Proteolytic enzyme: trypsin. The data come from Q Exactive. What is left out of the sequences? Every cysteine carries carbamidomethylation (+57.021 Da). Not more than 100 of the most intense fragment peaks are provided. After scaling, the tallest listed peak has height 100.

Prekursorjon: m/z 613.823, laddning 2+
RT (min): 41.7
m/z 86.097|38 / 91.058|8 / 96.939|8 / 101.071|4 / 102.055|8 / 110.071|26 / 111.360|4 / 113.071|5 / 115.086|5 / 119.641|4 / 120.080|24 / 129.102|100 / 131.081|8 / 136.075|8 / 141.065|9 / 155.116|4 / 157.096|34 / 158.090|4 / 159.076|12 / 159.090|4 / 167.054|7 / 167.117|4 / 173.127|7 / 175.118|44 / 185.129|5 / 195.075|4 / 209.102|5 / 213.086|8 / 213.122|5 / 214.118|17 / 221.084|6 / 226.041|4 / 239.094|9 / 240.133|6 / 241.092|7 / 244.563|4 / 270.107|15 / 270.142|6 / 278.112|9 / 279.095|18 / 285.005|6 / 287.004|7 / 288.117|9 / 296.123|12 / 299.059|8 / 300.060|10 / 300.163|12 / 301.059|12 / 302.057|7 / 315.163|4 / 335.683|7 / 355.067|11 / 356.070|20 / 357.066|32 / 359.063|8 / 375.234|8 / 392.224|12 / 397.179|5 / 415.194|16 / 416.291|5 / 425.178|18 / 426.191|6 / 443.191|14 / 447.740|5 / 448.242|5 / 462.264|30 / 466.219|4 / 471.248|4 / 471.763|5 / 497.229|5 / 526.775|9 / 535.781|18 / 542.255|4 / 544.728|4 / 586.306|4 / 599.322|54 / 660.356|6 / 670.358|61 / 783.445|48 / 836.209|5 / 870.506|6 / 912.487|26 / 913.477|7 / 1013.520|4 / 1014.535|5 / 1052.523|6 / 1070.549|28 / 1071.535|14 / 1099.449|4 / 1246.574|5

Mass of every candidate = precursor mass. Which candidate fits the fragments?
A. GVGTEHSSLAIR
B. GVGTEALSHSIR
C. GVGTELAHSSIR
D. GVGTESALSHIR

Result: C, GVGTELAHSSIR. b and y ions matched to peaks: 12 for A, 14 for B, 17 for C and 12 for D.

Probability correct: 99%
What each peak is: 129.10 (a2) | 670.36 (y6) | 599.32 (y5) | 783.45 (y7) | 175.12 (y1) | 86.10 (imm L/I) | 157.10 (b2) | 462.26 (y4) | 1070.55 (y10) | 912.49 (y8) | 110.07 (imm H) | 535.78 (y10++) | 214.12 (b3) | 270.11 (int(GTE-H2O)) | 159.08 (int(GT)) | 392.22 (y7++) | 141.07 (int(GT-H2O)) | 526.78 (b11++) | 288.12 (int(GTE)) | 375.23 (y3) | 102.06 (imm E) | 131.08 (int(GT-CO)) | 335.68 (y6++) | 1052.52 (b11) | 426.19 (b5-H2O) | 209.10 (int(AH)) | 448.24 (y8-H2O++ 13C) | 447.74 (y8-H2O++) | 185.13 (int(LA)) | 1013.52 (y9) | 315.16 (b4) | 158.09 (y1-NH3)